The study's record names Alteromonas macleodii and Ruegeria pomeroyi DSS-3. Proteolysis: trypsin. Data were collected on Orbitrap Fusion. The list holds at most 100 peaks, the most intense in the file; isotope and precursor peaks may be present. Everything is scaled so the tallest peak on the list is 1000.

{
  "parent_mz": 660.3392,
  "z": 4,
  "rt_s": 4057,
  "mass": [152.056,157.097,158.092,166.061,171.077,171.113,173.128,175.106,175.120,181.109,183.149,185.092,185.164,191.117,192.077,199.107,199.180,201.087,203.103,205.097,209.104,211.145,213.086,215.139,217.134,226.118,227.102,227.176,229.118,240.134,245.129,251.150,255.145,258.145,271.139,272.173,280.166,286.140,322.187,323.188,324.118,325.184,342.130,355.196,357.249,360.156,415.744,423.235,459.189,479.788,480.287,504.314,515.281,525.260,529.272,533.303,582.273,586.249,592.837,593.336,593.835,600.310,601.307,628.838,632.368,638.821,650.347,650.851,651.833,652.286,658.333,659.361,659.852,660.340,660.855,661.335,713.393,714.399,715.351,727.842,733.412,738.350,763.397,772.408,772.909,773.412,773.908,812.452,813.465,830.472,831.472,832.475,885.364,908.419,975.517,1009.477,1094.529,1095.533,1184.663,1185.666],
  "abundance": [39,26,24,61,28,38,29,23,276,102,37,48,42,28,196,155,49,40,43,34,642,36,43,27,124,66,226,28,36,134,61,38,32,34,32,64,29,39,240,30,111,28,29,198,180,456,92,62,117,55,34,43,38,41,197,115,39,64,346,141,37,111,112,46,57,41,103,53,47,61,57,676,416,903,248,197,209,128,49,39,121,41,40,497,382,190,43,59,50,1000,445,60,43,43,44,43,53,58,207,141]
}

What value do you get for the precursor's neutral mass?
2637.328 Da, obtained as 4 × (m/z − 1.00728).

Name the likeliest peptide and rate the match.
AHITC(+57.02)NKNGVPFDPEKPTVTSGIR (prob. 99%)

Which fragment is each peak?
830.47 y8 | 660.34 precursor(4+) | 209.10 b2 | 772.41 y14(2+) | 360.16 int(PFD) | 831.47 y8 M+1 | 772.91 y14(2+) M+1 | 592.84 y11(2+) | 175.12 y1 | 322.19 b3 | 1184.66 y11 | 355.20 int(PEK) | 773.41 y14(2+) M+2 | 199.11 int(PT) | 1185.67 y11 M+1 | 593.34 y11(2+) M+1 | 240.13 int(EK-18) | 217.13 int(PF-28) | 733.41 y7 | 533.30 y5 | 650.35 y12(2+) | 181.11 a2 | 415.74 y8(2+) | 586.25 int(PFDPE) | 423.24 b4 | 245.13 int(PF) | 832.48 y8 M+2 | 812.45 y8-18 | 1095.53 b10 | 632.37 y6 | 479.79 y9(2+) | 650.85 y12(2+) M+1 | 185.09 int(DP-28) | 773.91 y14(2+) M+3 | 213.09 int(DP) | 763.40 y14-18(2+) | 727.84 b13(2+) | 251.15 int(HI) | 515.28 y14(3+) | 171.11 int(GI) | 593.84 y11(2+) M+2 | 480.29 y9(2+) M+1 | 258.15 int(EK) | 271.14 int(NGV) | 323.19 b3 M+1 | 215.14 int(IT) | 157.10 int(GV) | 158.09 y1-17
Probably co-isolated: EPDYVLAPQER, charge 2, m/z 658.83; its peaks: 227.10 b2 | 342.13 b3 | 529.27 y4 | 600.31 y5 | 713.39 y6 | 975.52 y8